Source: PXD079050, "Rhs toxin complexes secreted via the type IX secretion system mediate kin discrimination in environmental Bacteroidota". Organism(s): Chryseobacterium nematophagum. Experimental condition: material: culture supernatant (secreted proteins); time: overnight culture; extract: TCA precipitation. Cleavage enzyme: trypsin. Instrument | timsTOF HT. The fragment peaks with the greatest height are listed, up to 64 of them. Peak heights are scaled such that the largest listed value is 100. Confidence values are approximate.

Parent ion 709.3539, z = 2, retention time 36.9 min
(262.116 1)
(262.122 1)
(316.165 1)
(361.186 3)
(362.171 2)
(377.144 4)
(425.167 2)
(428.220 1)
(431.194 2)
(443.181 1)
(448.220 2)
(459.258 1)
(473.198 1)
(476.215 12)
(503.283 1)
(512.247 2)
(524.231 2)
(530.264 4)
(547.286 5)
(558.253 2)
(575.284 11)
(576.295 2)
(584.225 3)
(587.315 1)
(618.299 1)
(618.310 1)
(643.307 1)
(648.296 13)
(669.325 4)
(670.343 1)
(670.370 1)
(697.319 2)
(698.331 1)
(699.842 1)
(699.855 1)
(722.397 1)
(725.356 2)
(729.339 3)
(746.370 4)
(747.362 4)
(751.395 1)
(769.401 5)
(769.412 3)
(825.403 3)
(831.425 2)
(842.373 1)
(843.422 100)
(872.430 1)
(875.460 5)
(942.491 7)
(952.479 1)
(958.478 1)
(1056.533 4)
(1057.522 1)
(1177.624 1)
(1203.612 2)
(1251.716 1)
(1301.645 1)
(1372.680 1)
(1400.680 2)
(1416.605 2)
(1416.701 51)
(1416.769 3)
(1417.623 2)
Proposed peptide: VDFNVPQDDQLK
Certainty: high, 99%
PTMs: none; Molecular formula: C62H96N16O22; Calculated monoisotopic mass: 1416.6885 Da; Intensity explained: 53%; Bond coverage: 7 of 11; Protein: Phosphoglycerate kinase (pgk, A0A3M7LE31); Residues: 18-29; Taxon: Chryseobacterium nematophagum; Measured neutral mass: 1416.693 Da; Order not shown by the fragments: V1-D2, D9-K12
Explained peaks: 361.19 is internal-FNV; 362.17 is b3; 377.14 is internal-DFN; 448.22 is a4; 476.22 is b4; 503.28 is y4; 547.29 is a5; 558.25 is b5-NH3; 575.28 is b5; 618.31 is y5; 697.32 is internal-PQDDQL; 729.34 is y6-NH3; 746.37 is y6; 843.42 is y7; 942.49 is y8; 1056.53 is y9; 1203.61 is y10